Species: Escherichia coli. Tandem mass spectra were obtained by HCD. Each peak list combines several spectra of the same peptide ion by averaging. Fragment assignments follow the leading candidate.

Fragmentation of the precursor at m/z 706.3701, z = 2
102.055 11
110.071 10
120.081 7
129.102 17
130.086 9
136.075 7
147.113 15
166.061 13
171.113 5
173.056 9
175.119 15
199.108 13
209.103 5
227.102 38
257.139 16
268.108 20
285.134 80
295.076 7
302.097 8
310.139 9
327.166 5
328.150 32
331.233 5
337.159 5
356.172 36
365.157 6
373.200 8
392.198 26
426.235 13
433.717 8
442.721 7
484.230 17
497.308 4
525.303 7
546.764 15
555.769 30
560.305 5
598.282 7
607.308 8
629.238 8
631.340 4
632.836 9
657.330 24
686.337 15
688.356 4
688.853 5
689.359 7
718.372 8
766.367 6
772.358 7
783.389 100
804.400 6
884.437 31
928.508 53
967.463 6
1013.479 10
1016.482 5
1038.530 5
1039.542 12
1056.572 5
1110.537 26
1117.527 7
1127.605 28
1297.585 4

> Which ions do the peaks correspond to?
imm. H	110.071
imm. F	120.081
y1-H2O	129.102
y1-NH3	130.086
y1	147.113
a2	257.139
b2	285.134
y3	331.233
internal HAQ	337.159
b3	356.172
internal QPLS	426.235
b4	484.230
y5	560.305
internal PLSAND	598.282
y6	631.340
y12^2+	632.836
y7	718.372
y9	928.508
y10-NH3	1039.542
y10	1056.572
y11	1127.605

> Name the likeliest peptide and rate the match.
FHAQPLSANDALK (prob. 99%)

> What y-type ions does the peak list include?
y1, y3, y5, y6, y7, y9, y10, y11 and y12.